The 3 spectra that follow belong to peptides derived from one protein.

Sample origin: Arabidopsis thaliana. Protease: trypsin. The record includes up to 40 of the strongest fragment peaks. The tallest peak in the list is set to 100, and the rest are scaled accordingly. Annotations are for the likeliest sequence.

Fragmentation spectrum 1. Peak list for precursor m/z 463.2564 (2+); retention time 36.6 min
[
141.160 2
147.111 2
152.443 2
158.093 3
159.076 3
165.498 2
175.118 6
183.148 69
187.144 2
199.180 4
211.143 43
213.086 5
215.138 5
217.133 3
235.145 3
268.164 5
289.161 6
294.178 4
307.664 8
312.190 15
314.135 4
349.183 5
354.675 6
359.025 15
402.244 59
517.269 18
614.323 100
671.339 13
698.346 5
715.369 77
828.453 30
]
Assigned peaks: {"y1-NH3": 158.093, "y1": 175.118, "a2": 183.148, "internal-LT-CO": 187.144, "b2": 211.143, "internal-PD": 213.086, "internal-LT": 215.138, "y3": 289.161, "b3-H2O": 294.178, "y6++": 307.664, "b3": 312.190, "internal-TPD": 314.135, "y7-H2O++": 349.183, "y4": 402.244, "y5": 517.269, "y6": 614.323, "y7-NH3": 698.346, "y7": 715.369, "y8": 828.453}
Likeliest peptide: PLTPDLGGR
Assignment confidence: 99%

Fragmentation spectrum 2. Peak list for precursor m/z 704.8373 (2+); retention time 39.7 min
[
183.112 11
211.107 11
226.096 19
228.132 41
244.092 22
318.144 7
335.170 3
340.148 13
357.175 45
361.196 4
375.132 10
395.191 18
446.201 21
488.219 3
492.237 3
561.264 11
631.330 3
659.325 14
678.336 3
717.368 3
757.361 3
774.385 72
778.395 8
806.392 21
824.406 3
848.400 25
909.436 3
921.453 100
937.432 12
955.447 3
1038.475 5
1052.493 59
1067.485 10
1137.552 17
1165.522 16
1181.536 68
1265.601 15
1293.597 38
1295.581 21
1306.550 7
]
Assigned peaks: {"b2-NH3": 211.107, "b2": 228.132, "internal-NE": 244.092, "internal-PGY": 318.144, "b3-NH3": 340.148, "b3": 357.175, "internal-FGR": 361.196, "internal-NEM": 375.132, "y4-H2O": 446.201, "b4": 488.219, "internal-MFGR": 492.237, "y5": 561.264, "y6": 717.368, "y7-NH3": 757.361, "y7": 774.385, "b7": 848.400, "y8": 921.453, "y9": 1052.493, "y10": 1181.536, "a11": 1265.601, "b11": 1293.597, "y11": 1295.581}
Likeliest peptide: INEMFGRPGYQP
Assignment confidence: 99%

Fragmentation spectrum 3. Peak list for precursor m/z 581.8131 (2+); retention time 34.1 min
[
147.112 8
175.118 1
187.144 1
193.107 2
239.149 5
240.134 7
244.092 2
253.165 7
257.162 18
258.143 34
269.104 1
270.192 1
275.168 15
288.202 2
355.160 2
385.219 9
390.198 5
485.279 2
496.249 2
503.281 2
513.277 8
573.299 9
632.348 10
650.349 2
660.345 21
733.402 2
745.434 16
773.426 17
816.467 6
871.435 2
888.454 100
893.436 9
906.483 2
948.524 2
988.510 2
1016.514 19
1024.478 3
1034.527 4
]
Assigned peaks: {"y1": 147.112, "internal-DQ": 244.092, "b2-NH3": 253.165, "y2-H2O": 257.162, "y2-NH3": 258.143, "b2": 270.192, "y2": 275.168, "b3": 385.219, "y3": 390.198, "a4": 485.279, "b4-NH3": 496.249, "y4": 503.281, "b4": 513.277, "precursor-NH3++": 573.299, "a5": 632.348, "y5": 650.349, "b5": 660.345, "a6": 745.434, "b6": 773.426, "b7-NH3": 871.435, "b7": 888.454, "y7": 893.436, "b8": 1016.514}
Likeliest peptide: LRDQFLDQK
Assignment confidence: 99%

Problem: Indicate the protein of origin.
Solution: Alpha,alpha-trehalose-phosphate synthase [UDP-forming] 5 (TPS5, O23617).

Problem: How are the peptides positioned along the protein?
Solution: PLTPDLGGR (163-171), LRDQFLDQK (327-335), INEMFGRPGYQP (400-411).

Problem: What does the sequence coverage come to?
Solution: covered=30; length=862 residues; coverage=3%